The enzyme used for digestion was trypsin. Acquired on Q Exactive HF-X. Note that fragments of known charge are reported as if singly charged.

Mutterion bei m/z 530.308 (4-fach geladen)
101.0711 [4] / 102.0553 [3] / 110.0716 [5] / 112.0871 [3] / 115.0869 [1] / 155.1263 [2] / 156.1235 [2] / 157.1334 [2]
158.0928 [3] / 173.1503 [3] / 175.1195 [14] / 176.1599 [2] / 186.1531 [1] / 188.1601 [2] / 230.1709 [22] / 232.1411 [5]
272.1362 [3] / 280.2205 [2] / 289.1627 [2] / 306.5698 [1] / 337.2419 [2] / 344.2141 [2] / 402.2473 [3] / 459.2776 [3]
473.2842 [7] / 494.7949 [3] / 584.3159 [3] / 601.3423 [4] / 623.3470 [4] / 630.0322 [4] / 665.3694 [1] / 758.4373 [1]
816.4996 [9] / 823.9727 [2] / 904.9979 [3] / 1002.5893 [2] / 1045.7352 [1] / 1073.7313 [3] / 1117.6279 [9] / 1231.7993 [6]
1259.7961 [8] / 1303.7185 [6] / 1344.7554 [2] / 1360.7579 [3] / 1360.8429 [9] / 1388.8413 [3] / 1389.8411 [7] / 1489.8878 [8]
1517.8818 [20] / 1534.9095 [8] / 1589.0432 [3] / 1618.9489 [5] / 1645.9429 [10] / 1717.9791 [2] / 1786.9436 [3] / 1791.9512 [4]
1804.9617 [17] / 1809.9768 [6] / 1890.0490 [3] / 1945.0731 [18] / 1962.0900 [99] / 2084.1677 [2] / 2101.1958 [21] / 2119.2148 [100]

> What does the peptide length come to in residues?
12 amino acid residues.

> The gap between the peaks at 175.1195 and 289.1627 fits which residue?
For a gap of 114.0432, the match is asparagine (N), with residue mass 114.0429.

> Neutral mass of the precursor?
2117.203 Da, where the mass equals 4 times (m/z − 1.00728).

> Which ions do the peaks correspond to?
175.12 [y1] | 289.16 [y2] | 402.25 [y3] | 473.28 [y4] | 601.34 [y5] | 1073.73 [b3] | 1259.80 [b5] | 1388.84 [b6] | 1517.88 [b7] | 1645.94 [b8] | 158.09 [y1-NH3] | 272.14 [y2-NH3] | 584.32 [y5-NH3] | 1045.74 [a3] | 1231.80 [a5] | 1360.84 [a6] | 1489.89 [a7] | 101.07 [imm(Q)] | 102.06 [imm(E)] | 112.09 [imm(R-NH3)] | 230.17 [intact tag]

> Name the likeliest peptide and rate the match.
(tmt)-K(tmt)K(tmt)EGEEEQAINR (secure)

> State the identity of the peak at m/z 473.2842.
mz=473.2842; ion=y4; description=the last 4 residues (AINR), charge 1+

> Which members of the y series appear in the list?
y1, y2, y3, y4 and y5.